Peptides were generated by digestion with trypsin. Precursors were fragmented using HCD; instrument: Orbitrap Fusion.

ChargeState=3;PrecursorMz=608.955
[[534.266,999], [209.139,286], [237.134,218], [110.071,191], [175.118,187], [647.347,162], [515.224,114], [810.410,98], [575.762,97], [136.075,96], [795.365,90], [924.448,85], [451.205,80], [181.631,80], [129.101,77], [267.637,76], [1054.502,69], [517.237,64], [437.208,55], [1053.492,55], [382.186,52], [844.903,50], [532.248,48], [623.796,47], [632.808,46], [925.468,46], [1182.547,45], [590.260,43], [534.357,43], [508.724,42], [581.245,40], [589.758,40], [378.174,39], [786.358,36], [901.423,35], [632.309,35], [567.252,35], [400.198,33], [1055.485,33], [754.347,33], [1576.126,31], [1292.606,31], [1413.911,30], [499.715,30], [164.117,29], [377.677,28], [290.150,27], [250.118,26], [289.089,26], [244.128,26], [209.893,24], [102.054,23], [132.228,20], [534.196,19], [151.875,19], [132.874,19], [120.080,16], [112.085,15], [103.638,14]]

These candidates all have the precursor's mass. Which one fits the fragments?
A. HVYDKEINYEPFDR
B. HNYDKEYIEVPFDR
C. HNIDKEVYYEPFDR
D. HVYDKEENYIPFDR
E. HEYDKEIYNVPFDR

Answer D: HVYDKEENYIPFDR. b and y ion matches: 10 for A, 6 for B, 5 for C, 15 for D and 5 for E.

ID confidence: confident, 99%
Peak annotations: 102.054 imm E, 110.071 imm H, 112.085 imm R-NH3, 120.080 imm F, 136.075 imm Y, 175.118 y1, 209.139 a2, 237.134 b2, 244.128 int(DK), 267.637 y4^2, 290.150 y2, 377.677 b6-H2O^2, 378.174 b6-NH3^2, 382.186 b3-H2O, 400.198 b3, 437.208 y3, 451.205 b7^2, 499.715 b8-NH3^2, 515.224 b4, 517.237 y4-NH3, 534.266 y4, 581.245 b9-NH3^2, 589.758 b9^2, 590.260 b9^2 13C, 647.347 y5, 754.347 b6-H2O, 786.358 y12-NH3^2, 810.410 y6, 924.448 y7, 1053.492 y8, 1054.502 y8 13C, 1182.547 y9, 1292.606 y10-H2O